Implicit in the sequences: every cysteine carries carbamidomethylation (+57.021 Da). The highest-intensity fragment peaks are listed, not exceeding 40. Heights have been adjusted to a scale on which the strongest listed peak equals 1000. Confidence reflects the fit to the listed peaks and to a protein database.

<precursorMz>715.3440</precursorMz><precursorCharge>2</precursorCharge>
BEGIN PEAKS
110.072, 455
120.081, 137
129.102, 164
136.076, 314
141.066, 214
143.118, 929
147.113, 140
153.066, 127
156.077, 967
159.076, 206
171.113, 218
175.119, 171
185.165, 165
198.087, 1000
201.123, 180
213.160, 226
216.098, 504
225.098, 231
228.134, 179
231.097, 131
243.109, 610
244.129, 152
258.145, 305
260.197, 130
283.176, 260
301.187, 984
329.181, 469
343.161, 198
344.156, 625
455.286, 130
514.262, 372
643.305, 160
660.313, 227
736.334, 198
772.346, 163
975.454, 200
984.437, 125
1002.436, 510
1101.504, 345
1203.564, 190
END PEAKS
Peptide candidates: {"ASGIVTEEEGLTSH": 0.99}
Chemical formula: C59H96N16O25 | Theoretical neutral mass: 1428.6733 Da | Bond coverage: 10 of 13 | Protein match: Pyruvate kinase (Synpcc7942_0098, Q31S39) | Species: Synechococcus elongatus | Measured neutral mass: 1428.673 Da | Cleavage: one end was not made by the enzyme | Order not shown by the fragments: A1-S2, T6-E7, G10-L11
Ions assigned:
156.08,y1+
243.11,y2+
344.16,y3+
514.26,y5+
643.31,y6+
772.35,y7+
1002.44,y9+
1101.50,y10+
159.08,b2+
216.10,b3+
329.18,b4+
225.10,y2-H2O+
141.07,b2-H2O+
198.09,b3-H2O+
301.19,a4+
143.12,internal GI-CO
171.11,internal GI
185.17,internal IV-CO
201.12,internal VT
213.16,internal IV
231.10,internal TE
258.15,internal SGI
110.07,imm(H)

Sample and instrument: Sampled organism(s): Synechococcus elongatus PCC 7942 = FACHB-805. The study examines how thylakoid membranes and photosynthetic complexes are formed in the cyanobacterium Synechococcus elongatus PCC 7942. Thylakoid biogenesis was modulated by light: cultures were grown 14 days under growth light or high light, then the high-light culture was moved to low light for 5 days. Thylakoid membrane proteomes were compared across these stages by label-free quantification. The sample: strain: PCC 7942; material: isolated thylakoid membranes; genotype: wild type; medium: BG11; treatment: growth light (40 µmol photons m-2 s-1); time: 14 days. Peptides were generated by digestion with trypsin. The instrument was Q Exactive.